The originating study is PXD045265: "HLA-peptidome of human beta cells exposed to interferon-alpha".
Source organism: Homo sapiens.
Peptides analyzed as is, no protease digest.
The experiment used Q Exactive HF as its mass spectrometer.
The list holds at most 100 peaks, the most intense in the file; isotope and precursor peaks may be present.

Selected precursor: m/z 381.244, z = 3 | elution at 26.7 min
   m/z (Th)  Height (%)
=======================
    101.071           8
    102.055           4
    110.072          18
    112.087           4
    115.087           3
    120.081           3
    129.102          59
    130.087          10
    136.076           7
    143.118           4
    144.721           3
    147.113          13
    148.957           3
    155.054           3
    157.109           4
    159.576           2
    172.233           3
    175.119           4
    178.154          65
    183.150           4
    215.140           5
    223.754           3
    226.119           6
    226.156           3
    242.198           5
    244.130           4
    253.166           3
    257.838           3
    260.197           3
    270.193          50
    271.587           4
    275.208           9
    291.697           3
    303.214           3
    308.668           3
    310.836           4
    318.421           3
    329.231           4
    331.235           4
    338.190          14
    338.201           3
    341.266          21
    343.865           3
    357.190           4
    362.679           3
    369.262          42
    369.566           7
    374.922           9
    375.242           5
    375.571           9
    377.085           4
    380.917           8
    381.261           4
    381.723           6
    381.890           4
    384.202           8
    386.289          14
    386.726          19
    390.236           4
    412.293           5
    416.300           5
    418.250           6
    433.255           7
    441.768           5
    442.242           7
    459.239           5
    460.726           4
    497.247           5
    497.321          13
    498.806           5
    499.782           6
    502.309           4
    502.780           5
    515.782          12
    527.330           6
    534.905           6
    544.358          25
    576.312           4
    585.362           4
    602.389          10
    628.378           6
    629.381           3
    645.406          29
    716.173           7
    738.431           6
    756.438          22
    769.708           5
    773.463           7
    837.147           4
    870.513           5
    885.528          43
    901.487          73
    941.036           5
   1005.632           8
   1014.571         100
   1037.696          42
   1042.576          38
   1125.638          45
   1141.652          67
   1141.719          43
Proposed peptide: RLVQTQRLK (prob. 99%)
Calculated mass: 1140.7091 Da | Neutral mass: 1140.710 Da | Order taken from the database: R1-L2
Fragment assignments: imm(Q) = 101.071 | imm(R-NH3) = 112.087 | y1-H2O = 129.102 | y1-NH3 = 130.087 | y1 = 147.113 | a2 = 242.198 | b2-NH3 = 253.166 | y2 = 260.197 | b2 = 270.193 | a3 = 341.266 | b3 = 369.262 | precursor-H2O³⁺ = 375.242 | precursor-NH3³⁺ = 375.571 | y3 = 416.300 | b7-NH3²⁺ = 433.255 | b7²⁺ = 441.768 | b4 = 497.321 | y4-NH3 = 527.330 | y4 = 544.358 | y5-NH3 = 628.378 | y5-NH3+i = 629.381 | y5 = 645.406 | y6-NH3 = 756.438 | y6 = 773.463 | precursor = 1141.719